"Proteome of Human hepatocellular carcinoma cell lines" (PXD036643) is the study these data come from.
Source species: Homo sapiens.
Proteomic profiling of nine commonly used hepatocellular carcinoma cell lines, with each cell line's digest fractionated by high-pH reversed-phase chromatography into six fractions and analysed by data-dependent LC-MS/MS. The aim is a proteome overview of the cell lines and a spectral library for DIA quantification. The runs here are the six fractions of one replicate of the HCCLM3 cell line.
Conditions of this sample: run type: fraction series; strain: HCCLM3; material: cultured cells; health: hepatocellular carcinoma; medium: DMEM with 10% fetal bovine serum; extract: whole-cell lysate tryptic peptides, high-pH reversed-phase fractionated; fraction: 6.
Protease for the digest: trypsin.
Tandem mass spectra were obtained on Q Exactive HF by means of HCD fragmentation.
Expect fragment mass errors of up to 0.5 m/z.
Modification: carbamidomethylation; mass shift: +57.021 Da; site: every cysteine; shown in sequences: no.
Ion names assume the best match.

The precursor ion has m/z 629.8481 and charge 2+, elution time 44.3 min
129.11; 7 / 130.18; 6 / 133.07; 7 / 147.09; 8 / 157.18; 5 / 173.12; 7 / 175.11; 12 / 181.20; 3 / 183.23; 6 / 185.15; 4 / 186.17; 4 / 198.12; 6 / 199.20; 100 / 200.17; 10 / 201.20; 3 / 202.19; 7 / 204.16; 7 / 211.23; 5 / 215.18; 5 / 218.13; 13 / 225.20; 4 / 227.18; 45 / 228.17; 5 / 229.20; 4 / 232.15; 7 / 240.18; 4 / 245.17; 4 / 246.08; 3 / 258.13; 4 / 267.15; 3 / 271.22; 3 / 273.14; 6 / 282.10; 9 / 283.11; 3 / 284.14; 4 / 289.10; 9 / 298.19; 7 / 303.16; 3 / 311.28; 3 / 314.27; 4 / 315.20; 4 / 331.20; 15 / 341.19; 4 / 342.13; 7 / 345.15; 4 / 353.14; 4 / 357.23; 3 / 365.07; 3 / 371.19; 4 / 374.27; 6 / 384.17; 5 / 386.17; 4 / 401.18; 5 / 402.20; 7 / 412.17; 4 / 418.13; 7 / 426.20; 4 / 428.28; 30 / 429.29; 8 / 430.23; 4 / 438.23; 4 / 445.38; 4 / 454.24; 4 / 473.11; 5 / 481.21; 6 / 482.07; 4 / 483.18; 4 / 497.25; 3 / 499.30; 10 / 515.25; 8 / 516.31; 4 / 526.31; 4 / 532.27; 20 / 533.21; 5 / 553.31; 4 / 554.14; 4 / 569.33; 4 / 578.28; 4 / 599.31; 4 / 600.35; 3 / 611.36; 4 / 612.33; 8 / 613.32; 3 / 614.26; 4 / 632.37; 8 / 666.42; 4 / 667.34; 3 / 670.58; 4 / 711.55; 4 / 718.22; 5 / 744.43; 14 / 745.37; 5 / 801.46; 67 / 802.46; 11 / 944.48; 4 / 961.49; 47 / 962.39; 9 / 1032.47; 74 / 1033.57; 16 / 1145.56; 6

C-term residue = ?
R (arginine).

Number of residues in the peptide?
Residues: 12.

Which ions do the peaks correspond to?
175.11 → y1
199.20 → a2
227.18 → b2
298.19 → b3
331.20 → y3
497.25 → b5-H2O
515.25 → b5
516.31 → b5 isotope
532.27 → y5
533.21 → y5 isotope
744.43 → y7
745.37 → y7 isotope
801.46 → y8
802.46 → y8 isotope
944.48 → y9-NH3
961.49 → y9
962.39 → y9 isotope
1032.47 → y10
1033.57 → y10 isotope
1145.56 → y11

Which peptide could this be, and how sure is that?
LLACGIVNSGVR
Probability: 0.98

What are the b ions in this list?
b2, b3 and b5.

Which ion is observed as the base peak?
m/z 199.20 is assigned as a2, that is, the first 2 residues (LL), charge 1+, minus CO.

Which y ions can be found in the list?
y1, y3, y5, y7, y8, y9, y10 and y11.

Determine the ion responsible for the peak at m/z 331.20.
The peak at m/z 331.20 comes from y3, that is, the last 3 residues (GVR), charge 1+.